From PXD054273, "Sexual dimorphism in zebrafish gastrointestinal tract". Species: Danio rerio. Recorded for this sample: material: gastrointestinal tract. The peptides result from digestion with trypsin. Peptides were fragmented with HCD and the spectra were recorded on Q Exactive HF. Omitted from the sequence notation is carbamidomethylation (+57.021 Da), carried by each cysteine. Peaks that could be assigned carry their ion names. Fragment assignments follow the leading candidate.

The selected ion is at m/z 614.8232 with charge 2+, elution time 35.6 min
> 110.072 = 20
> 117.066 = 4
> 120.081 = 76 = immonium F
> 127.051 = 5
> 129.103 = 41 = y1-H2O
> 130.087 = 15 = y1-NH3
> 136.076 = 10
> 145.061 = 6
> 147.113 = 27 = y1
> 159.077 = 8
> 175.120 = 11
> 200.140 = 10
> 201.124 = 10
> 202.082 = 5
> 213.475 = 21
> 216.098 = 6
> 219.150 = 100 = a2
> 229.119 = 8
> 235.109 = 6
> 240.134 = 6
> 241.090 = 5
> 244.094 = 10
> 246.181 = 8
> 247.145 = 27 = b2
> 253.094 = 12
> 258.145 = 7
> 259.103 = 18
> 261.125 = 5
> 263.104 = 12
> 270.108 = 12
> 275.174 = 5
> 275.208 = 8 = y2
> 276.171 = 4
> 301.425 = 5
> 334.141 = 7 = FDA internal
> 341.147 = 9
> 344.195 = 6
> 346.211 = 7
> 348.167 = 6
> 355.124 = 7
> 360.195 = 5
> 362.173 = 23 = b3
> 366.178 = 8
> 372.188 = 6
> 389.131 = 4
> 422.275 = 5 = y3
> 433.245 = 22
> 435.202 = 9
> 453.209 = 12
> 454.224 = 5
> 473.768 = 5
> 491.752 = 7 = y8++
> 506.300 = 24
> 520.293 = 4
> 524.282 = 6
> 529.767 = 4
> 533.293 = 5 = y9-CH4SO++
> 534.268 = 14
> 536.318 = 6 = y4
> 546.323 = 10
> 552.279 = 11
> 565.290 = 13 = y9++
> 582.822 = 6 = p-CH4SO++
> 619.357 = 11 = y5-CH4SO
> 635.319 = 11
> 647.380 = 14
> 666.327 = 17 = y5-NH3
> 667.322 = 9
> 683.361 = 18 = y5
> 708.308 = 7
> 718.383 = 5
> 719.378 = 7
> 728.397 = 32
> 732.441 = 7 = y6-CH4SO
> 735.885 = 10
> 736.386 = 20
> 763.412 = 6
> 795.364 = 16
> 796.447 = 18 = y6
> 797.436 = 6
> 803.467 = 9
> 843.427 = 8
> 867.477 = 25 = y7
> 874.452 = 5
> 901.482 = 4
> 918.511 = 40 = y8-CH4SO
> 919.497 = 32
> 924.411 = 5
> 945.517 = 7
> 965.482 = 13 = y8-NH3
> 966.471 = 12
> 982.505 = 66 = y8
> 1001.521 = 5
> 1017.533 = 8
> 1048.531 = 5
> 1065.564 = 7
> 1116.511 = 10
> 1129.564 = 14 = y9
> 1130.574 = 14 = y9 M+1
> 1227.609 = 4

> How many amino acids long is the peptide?
Residues: 10.

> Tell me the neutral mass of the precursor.
1227.632 Da = 2 × (m/z − 1.00728).

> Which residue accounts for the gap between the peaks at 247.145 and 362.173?
Observed difference: 115.028. Matching residue: aspartate (D). Residue mass: 115.027.

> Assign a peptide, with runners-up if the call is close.
VFDAIM(ox)NFKK
P(correct): 0.99
Likely co-fragmented peptide: HDLSVNEEGSQTISAQK (3+), giving 253.094 = b2; 275.174 = y2; 346.211 = y3; 366.178 = b3; 453.209 = b4; 546.323 = y5; 552.279 = b5; 795.364 = b7; 924.411 = b8; 1048.531 = y10